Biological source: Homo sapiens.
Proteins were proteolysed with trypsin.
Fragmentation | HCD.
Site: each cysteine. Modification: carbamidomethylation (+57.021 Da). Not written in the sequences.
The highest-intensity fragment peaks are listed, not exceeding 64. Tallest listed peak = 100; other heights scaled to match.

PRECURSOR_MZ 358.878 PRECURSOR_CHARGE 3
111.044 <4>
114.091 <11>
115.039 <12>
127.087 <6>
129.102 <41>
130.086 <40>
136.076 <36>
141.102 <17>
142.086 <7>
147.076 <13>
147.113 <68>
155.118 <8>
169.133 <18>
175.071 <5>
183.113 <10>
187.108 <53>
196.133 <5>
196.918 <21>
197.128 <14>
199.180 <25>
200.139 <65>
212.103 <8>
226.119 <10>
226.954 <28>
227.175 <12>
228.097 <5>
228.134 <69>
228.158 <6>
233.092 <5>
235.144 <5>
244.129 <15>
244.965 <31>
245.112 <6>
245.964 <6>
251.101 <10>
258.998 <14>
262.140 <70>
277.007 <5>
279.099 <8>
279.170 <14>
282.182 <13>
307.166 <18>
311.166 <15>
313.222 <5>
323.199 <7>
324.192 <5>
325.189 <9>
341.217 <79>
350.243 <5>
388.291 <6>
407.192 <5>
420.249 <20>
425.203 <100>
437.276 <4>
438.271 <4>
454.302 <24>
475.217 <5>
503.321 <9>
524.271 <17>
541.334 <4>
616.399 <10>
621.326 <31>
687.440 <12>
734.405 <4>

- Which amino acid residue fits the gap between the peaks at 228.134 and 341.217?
  Difference 113.083, in line with leucine or isoleucine (L/I) (residue mass 113.084).

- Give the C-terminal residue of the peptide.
  That is lysine (K).

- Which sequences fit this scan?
  NIILPVYDK
Assignment confidence: 0.99

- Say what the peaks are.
  y1-H2O = 129.102, y1-NH3 = 130.086, immonium Y = 136.076, y1 = 147.113, PV-CO internal = 169.133, PV internal = 197.128, II-CO internal = 199.180, a2 = 200.139, II internal = 227.175, b2 = 228.134, y2-H2O = 244.129, y2-NH3 = 245.112, YD-CO internal = 251.101, y2 = 262.140, YD internal = 279.099, y5++ = 311.166, a3 = 313.222, b3-NH3 = 324.192, b3 = 341.217, y3-H2O = 407.192, y3 = 425.203, b4-NH3 = 437.276, b4 = 454.302, PVYD internal = 475.217, y4 = 524.271, y5 = 621.326, y6 = 734.405

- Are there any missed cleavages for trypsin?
  No, none.